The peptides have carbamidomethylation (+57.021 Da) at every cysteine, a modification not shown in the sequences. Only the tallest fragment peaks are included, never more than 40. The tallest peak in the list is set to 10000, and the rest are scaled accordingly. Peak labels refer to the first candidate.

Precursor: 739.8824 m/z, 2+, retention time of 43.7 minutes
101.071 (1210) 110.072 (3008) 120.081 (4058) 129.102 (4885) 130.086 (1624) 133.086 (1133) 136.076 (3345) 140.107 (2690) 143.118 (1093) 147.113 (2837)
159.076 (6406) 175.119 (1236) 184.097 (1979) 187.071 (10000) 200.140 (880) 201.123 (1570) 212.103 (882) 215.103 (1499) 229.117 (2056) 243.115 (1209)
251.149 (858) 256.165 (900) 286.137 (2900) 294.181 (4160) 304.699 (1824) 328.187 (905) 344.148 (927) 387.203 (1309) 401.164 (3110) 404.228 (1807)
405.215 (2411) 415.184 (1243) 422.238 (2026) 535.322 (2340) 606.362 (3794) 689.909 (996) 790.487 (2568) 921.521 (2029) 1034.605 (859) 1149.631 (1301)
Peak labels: 187.07: b2, 159.08: a2, 129.10: y1-18, 294.18: y2, 120.08: immonium F, 606.36: y5, 401.16: b4, 286.14: b3, 147.11: y1, 405.22: y3-17, 535.32: y4, 229.12: internal DL, 422.24: y3, 404.23: y3-18, 130.09: y1-17, 201.12: internal DL-28, 215.10: internal VD, 101.07: immonium Q, 328.19: internal VDL
Proposed peptide: DAVDLMK(+100.02)ALQFK
Confidence: very strong
Formula: C66H107N15O21S
Theoretical neutral mass: 1477.7487 Da
Error: +1.1 ppm
Share of listed intensity explained: 65%
Cleavages seen: 8 of 11
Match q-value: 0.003
From protein: Serine hydrolase BPHL (Bphl, Q8R164)
Measured neutral mass: 1477.750 Da

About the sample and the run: Sample origin: Mus musculus. Brain tissue lysed in urea buffer with nicotinamide and trichostatin A, trypsin-digested, succinyllysine peptides enriched with antibody beads, C18 ZipTip desalting; EASY-nLC 1200 reverse-phase gradient, Q Exactive HF(-X) data-dependent HCD, label-free quantification. The sample: strain: C57BL/6; material: brain tissue; treatment: sham (saline injection); time: 3 days after surgery; extract: succinyllysine-enriched peptides. The protease used was trypsin. Tandem mass spectra were obtained on Q Exactive HF by means of HCD fragmentation.